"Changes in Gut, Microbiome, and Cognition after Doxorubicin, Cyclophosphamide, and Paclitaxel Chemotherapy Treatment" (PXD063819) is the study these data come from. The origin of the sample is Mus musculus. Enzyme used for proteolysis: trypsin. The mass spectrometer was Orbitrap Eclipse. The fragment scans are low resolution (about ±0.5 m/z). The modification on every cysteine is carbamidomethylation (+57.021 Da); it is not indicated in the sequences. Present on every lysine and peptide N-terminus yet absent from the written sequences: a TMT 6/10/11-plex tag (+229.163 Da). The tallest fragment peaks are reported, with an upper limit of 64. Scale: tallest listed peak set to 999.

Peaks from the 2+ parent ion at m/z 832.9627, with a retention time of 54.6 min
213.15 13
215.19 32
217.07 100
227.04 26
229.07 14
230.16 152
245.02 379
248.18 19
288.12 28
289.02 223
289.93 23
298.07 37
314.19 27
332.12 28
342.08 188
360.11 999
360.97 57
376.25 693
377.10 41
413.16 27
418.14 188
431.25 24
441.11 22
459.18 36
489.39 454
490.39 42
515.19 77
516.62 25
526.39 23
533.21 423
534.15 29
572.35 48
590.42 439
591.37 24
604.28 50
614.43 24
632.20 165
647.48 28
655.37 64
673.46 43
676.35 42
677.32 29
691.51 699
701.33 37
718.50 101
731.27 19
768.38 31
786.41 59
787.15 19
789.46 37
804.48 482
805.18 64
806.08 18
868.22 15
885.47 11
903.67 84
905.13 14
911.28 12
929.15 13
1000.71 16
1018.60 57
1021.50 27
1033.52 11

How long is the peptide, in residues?
A total of 10 residues.

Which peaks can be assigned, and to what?
y1 +K: 376.25
y2 +I: 489.39
y3 +T: 590.42
y4 +T: 691.51
b3 +GWV: 572.35
y4-H2O: 673.46
y1 M+1: 377.10
y2 M+1: 490.39
y3 M+1: 591.37

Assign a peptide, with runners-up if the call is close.
#1 GWVQCNTTIK (prob. 98%)

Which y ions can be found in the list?
y1, y2, y3 and y4.

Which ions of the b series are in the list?
b3.